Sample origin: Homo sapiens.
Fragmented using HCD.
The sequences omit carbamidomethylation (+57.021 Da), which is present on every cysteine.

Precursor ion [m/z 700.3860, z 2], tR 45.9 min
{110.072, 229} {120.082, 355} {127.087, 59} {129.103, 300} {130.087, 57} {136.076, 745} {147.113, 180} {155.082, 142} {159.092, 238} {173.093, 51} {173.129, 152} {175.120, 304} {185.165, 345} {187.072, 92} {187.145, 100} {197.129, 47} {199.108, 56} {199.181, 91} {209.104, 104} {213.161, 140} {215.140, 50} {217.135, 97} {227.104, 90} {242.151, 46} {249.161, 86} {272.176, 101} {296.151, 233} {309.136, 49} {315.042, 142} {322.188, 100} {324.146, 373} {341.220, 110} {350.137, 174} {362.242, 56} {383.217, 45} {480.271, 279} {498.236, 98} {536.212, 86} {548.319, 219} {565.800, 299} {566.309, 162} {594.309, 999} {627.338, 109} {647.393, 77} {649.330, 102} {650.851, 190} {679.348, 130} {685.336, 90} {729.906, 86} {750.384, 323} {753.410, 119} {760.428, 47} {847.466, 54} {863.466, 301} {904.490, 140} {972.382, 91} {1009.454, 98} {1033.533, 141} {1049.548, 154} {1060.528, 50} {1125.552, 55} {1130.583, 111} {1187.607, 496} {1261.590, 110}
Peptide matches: {"VLGPEEQVWSKK": 0.99}
Modifications: none
Calculated monoisotopic mass: 1398.7507 Da
Error: +4.8 ppm
Intensity explained: 39%
Protein match: Kelch-like protein 34 (KLHL34, Q8N239)
Position in protein: 498-509
Stretches of unproven order: E6-Q7
Matched peaks:
y1	147.113
y3	362.242
y4	548.319
y5	647.393
y7	904.490
y8	1033.533
y9	1130.583
y9 2+	565.800
y10	1187.607
y10 2+	594.309
y11 2+	650.851
b2	213.161
b10	1125.552
b11 2+	627.338
y1-H2O	129.103
y1-NH3	130.087
a2	185.165
imm. W	159.092